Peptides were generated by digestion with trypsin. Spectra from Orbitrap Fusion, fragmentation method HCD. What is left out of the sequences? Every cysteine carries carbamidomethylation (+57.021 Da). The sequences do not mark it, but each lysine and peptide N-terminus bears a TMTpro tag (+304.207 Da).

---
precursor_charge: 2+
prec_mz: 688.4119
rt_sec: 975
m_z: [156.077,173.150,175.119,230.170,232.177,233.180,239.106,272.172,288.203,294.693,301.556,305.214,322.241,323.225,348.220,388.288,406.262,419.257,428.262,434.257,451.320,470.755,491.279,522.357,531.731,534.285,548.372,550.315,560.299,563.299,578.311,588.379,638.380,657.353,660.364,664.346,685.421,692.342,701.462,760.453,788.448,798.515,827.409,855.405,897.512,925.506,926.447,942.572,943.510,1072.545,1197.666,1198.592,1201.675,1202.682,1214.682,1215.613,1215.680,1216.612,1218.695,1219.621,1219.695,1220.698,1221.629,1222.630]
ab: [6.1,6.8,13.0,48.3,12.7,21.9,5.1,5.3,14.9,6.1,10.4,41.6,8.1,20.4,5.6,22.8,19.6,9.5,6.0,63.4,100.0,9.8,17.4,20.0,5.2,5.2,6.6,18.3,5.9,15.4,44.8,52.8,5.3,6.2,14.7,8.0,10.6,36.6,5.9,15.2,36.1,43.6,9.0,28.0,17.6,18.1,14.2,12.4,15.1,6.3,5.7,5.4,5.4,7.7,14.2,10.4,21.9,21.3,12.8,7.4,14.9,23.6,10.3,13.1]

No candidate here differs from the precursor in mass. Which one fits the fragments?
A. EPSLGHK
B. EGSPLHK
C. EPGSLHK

Candidate B.

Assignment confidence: confident, 99%
Annotated peaks:
y1 451.320
y2 588.379
y3 701.462
y4 798.515
y6 942.572
b1 434.257
b2 491.279
b3 578.311
b5 788.448
b6 925.506
b3-H2O 560.299
b4-H2O 657.353
a1 406.262
a3 550.315
a5 760.453
a6 897.512
whole tag 305.214